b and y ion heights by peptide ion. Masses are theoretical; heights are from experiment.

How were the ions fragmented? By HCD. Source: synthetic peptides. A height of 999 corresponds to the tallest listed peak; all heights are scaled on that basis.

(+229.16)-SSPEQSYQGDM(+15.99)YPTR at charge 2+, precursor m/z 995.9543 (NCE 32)
175.119 176 y(1)+
317.202 529 b(1)+
373.219 294 y(3)+
404.234 881 b(2)+
536.283 176 y(4)+
630.330 411 b(4)+
683.318 705 y(5)+
758.388 353 b(5)+
845.420 235 b(6)+
855.367 118 y(7)+
983.425 59 y(8)+
1008.484 235 b(7)+
1136.542 235 b(8)+
1146.488 118 y(9)+
1193.564 59 b(9)+
1233.521 118 y(10)+
1308.591 999 b(10)+
1361.579 118 y(11)+
1587.674 176 y(13)+
1618.689 59 b(12)+

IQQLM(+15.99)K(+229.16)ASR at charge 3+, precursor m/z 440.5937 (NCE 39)
175.119 999 y(1)+
242.150 441 b(2)+
262.151 206 y(2)+
333.188 235 y(3)+
345.727 411 y(4)++
419.244 323 y(5)++
475.786 500 y(6)++
539.816 705 y(7)++
603.845 382 y(8)++

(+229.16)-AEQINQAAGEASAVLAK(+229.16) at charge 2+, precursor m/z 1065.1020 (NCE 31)
301.207 290 b(1)+
376.276 929 y(1)+
430.250 579 b(2)+
447.313 869 y(2)+
558.308 789 b(3)+
560.397 999 y(3)+
659.465 390 y(4)+
671.393 809 b(4)+
730.502 220 y(5)+
785.435 529 b(5)+
817.534 500 y(6)+
850.481 40 y(15)++
888.572 619 y(7)+
913.494 829 b(6)+
984.531 959 b(7)+
1017.614 170 y(8)+
1055.568 969 b(8)+
1074.636 869 y(9)+
1112.590 180 b(9)+
1145.673 809 y(10)+
1216.710 619 y(11)+
1241.632 480 b(10)+
1312.669 320 b(11)+
1344.768 270 y(12)+
1399.702 140 b(12)+
1458.811 649 y(13)+
1470.739 260 b(13)+
1569.807 519 b(14)+
1571.895 220 y(14)+
1682.891 330 b(15)+
1699.954 170 y(15)+
1753.928 270 b(16)+
1828.997 50 y(16)+